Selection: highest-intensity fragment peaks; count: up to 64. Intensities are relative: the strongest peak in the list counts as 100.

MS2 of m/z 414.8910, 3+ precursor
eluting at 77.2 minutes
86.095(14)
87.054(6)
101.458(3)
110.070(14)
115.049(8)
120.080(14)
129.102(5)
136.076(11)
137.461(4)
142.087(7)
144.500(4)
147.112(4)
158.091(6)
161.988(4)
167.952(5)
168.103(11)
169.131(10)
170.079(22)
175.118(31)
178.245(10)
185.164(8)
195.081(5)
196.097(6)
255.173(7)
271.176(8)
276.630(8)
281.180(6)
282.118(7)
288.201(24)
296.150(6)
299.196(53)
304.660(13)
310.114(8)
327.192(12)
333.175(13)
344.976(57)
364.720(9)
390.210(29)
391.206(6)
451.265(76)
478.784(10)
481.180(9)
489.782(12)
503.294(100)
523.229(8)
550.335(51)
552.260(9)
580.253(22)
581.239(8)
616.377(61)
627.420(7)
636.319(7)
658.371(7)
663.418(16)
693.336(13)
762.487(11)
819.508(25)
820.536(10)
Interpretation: GGN[+0.9840]GHGVIVYLR - 95%
PTMs: deamidation on N3; Elemental formula: C55H87N17O16; Theoretical neutral mass: 1241.6517 Da; Precursor mass error: -0.4 ppm; Intensity explained: 39%; Cleavages seen: 9 of 11; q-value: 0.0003; Observed mass: 1241.651 Da; Stretches of unproven order: N3-G4
Fragment ions:
86.095(14) imm. L/I
87.054(6) a2
101.458(3) ?
110.070(14) imm. H
115.049(8) b2
120.080(14) ?
129.102(5) ?
136.076(11) imm. Y
137.461(4) ?
142.087(7) ?
144.500(4) ?
147.112(4) ?
158.091(6) y1-NH3
161.988(4) ?
167.952(5) ?
168.103(11) ?
169.131(10) ?
170.079(22) ?
175.118(31) y1
178.245(10) ?
185.164(8) ?
195.081(5) ?
196.097(6) ?
255.173(7) ?
271.176(8) y2-NH3
276.630(8) ?
281.180(6) ?
282.118(7) b7-NH3++
288.201(24) y2
296.150(6) ?
299.196(53) ?
304.660(13) ?
310.114(8) int(N[+0.9840]GH)
327.192(12) ?
333.175(13) ?
344.976(57) ?
364.720(9) ?
390.210(29) ?
391.206(6) ?
451.265(76) y3
478.784(10) y8++
481.180(9) b6
489.782(12) ?
503.294(100) ?
523.229(8) ?
550.335(51) y4
552.260(9) ?
580.253(22) b7
581.239(8) ?
616.377(61) ?
627.420(7) ?
636.319(7) ?
658.371(7) ?
663.418(16) y5
693.336(13) b8
762.487(11) y6
819.508(25) y7
820.536(10) ?

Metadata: Experimental condition: organism: Saccharomyces cerevisiae. The digesting enzyme was trypsin. Fragmented using HCD.